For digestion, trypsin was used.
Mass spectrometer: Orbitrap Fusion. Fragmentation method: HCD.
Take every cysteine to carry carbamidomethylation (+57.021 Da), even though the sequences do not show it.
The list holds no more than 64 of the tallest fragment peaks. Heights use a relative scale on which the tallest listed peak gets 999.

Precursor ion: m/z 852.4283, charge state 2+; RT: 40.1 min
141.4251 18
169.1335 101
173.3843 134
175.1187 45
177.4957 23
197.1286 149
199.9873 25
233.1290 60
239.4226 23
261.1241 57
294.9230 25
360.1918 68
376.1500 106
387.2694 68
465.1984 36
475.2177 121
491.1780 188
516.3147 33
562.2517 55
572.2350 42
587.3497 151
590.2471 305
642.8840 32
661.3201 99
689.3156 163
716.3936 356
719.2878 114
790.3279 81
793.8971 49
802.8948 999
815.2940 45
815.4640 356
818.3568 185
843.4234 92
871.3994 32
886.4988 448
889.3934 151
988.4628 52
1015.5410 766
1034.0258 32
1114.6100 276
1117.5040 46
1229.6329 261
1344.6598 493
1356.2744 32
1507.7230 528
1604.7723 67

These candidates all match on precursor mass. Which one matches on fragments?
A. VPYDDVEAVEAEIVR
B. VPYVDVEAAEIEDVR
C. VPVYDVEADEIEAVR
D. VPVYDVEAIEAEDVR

Result: A, VPYDDVEAVEAEIVR.

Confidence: very high
Peak labels: [(169.1335, "a2"), (175.1187, "y1"), (197.1286, "b2"), (233.1290, "int PY-CO"), (261.1241, "int PY"), (360.1918, "b3"), (376.1500, "int PYD"), (387.2694, "y3"), (475.2177, "b4"), (491.1780, "int PYDD"), (516.3147, "y4"), (562.2517, "a5"), (572.2350, "b5-H2O"), (587.3497, "y5"), (590.2471, "b5"), (661.3201, "a6"), (689.3156, "b6"), (716.3936, "y6"), (719.2878, "int PYDDVE"), (793.8971, "y14-H2O(2+)"), (802.8948, "y14(2+)"), (815.4640, "y7"), (818.3568, "b7"), (843.4234, "parent-H2O(2+)"), (886.4988, "y8"), (889.3934, "b8"), (988.4628, "b9"), (1015.5410, "y9"), (1114.6100, "y10"), (1117.5040, "b10"), (1229.6329, "y11"), (1344.6598, "y12"), (1507.7230, "y13"), (1604.7723, "y14")]